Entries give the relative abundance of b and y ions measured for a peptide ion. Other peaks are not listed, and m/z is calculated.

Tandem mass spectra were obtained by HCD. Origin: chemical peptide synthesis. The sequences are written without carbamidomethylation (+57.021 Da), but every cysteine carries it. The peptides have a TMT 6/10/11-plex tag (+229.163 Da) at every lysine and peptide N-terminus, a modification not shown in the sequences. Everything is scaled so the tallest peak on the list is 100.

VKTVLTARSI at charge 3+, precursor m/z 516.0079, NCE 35
132.102 11 y1
219.134 34 y2
329.239 22 b1
343.752 31 b2^2
394.276 37 b3^2
443.810 100 b4^2
500.352 75 b5^2
547.320 24 y5
550.876 60 b6^2
586.394 47 b7^2
609.393 79 y9^2
660.404 46 y6
759.472 18 y7
860.520 15 y8

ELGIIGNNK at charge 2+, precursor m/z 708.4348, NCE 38
359.213 100 b1
376.276 25 y1
472.297 40 b2
490.319 25 y2
529.318 84 b3
604.362 17 y3
642.402 84 b4
661.383 86 y4
755.486 46 b5
774.467 64 y5
812.508 13 b6
887.551 11 y6
926.551 12 b7
944.573 38 y7
1040.594 12 b8
1057.657 35 y8

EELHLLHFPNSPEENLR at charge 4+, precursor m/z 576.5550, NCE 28
175.119 4 y1
288.203 2 y2
359.213 2 b1
367.880 3 b7^3
369.703 21 b4^2
379.196 100 y6^2
402.246 11 y3
416.903 6 b8^3
422.712 14 y7^2
426.245 12 b5^2
449.254 4 b9^3
482.787 10 b6^2
487.268 48 b10^3
488.255 15 b2
516.279 45 b11^3
528.259 31 y9^2
531.289 29 y4
548.630 4 b12^3
551.316 76 b7^2
568.294 16 y14^3
591.644 4 b13^3
601.339 10 b3
601.794 5 y10^2
605.988 4 y15^3
624.851 62 b8^2
660.331 23 y5
670.323 2 y11^2
673.377 1 b9^2
726.865 2 y12^2
730.398 22 b10^2
738.398 4 b4
757.384 60 y6
773.914 19 b11^2
783.407 4 y13^2
844.416 12 y7
851.482 4 b5
958.459 6 y8
964.567 8 b6
1055.512 5 y9
1101.625 1 b7

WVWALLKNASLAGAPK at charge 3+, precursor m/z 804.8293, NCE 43
376.276 23 y1
416.250 74 b1
473.328 100 y2
515.318 50 b2
544.366 9 y3
601.387 18 y4
672.424 17 y5
678.434 6 b7^2
701.397 27 b3
707.943 2 y10^2
735.455 8 b8^2
764.485 1 y11^2
770.974 4 b9^2
772.434 37 b4
785.508 6 y6
814.490 8 b10^2
821.027 2 y12^2
856.545 5 y13^2
871.032 2 b11^2
872.540 8 y7
885.518 24 b5
906.550 2 b12^2
935.061 2 b13^2
943.577 5 y8
949.585 2 y14^2
998.602 10 b6
1057.620 4 y9

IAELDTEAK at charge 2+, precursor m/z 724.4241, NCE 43
343.254 100 b1
376.276 55 y1
414.291 62 b2
447.313 51 y2
543.334 71 b3
576.355 13 y3
656.418 12 b4
677.403 31 y4
771.445 38 b5
792.430 11 y5
872.493 5 b6
905.514 5 y6
1001.535 7 b7
1034.557 2 y7
1072.572 2 b8
1105.594 7 y8

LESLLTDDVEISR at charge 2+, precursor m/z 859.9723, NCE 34
175.119 43 y1
262.151 13 y2
343.254 45 b1
375.235 37 y3
472.297 50 b2
504.278 9 y4
559.329 44 b3
603.346 100 y5
672.413 51 b4
718.373 60 y6
785.497 40 b5
833.400 8 y7
886.545 9 b6
934.448 15 y8
1001.572 22 b7
1047.532 17 y9
1116.599 52 b8
1160.616 8 y10
1215.667 8 b9
1247.648 22 y11
1344.710 14 b10
1376.690 17 y12
1457.794 2 b11
1544.826 7 b12

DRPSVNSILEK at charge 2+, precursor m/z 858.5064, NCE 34
345.197 19 b1
376.276 48 y1
501.298 27 b2
505.318 16 y2
606.351 5 b9^2
618.402 16 y3
670.872 7 b10^2
686.411 100 y10^2
898.494 4 b6
932.561 5 y6
1098.610 6 b8
1211.695 7 b9
1215.715 33 y9
1340.737 21 b10
1371.816 4 y10